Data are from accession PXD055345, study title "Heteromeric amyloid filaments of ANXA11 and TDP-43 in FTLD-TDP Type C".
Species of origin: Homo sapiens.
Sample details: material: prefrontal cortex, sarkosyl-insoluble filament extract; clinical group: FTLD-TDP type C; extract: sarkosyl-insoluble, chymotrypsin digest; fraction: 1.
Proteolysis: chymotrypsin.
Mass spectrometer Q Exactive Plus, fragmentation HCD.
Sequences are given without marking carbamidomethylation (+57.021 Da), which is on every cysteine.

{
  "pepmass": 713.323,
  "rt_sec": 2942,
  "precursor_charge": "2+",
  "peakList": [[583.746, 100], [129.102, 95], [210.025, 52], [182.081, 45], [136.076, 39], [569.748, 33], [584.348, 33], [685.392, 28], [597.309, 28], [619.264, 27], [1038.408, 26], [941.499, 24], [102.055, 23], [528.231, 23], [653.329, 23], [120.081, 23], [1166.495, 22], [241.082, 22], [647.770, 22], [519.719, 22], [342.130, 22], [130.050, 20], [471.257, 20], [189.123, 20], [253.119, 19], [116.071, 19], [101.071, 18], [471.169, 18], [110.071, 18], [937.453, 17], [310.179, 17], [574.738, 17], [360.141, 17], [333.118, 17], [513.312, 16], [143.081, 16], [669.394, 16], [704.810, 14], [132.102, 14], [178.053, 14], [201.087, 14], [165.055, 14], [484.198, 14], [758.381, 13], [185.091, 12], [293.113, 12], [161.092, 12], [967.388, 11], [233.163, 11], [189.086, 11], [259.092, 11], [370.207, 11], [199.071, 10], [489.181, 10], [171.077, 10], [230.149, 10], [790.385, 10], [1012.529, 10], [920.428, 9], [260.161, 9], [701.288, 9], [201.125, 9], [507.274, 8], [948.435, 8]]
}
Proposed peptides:
* [Acetyl]-SETEFHHGAQAGL: 99%
Monoisotopic mass: 1424.6321 Da | Intensity explained: 45% | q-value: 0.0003 | Taxon: Homo sapiens | Measured neutral mass: 1424.631 Da | Residues the ladder does not order: H7-G8
Annotation: b10++ = 583.746; b11++ = 619.264; b9 = 1038.408; a1 = 102.055; y7 = 653.329; imm F = 120.081; b10 = 1166.495; b2-H2O = 241.082; b12++ = 647.770; b9++ = 519.719; b3-H2O = 342.130; b1 = 130.050; y2 = 189.123; imm Q = 101.071; b4-H2O = 471.169; imm H = 110.071; y9 = 937.453; b10-H2O++ = 574.738; b3 = 360.141; p-NH3++ = 704.810; y1 = 132.102; b8++ = 484.198; b8 = 967.388; b2 = 259.092; y4-H2O = 370.207; b4 = 489.181; y8 = 790.385; y9-NH3 = 920.428; y3 = 260.161